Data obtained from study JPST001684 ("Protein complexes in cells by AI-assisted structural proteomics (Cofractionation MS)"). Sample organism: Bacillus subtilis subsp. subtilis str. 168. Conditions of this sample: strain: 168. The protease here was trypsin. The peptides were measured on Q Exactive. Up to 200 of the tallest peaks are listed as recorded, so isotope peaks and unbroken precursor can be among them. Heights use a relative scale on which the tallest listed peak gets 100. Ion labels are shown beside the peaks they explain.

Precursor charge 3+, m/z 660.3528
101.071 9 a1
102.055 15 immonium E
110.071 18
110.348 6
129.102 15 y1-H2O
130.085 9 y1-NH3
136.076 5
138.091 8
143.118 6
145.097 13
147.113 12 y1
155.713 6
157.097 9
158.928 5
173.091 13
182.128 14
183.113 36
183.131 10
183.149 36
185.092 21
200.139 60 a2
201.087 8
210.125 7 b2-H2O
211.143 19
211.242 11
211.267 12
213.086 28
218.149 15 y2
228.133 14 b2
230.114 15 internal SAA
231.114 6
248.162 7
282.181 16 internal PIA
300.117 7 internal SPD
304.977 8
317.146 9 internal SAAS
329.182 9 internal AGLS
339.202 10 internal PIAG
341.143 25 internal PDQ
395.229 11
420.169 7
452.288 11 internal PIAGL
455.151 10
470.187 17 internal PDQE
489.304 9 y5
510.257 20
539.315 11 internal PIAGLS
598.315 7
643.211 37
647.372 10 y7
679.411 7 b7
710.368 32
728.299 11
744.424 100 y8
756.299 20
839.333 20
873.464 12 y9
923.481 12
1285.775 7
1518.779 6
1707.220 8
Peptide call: QVPIAGLSPDQEPSAASLAK - strong
Formula: C86H143N23O30; Calculated monoisotopic mass: 1978.0371 Da; Intensity explained: 45%; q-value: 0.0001; Protein's organism: Bacillus subtilis; Measured neutral mass: 1978.037 Da; Residues whose order the peaks leave open: Q1-V2, P3-L7, S8-Q11, S14-A15, A16-L18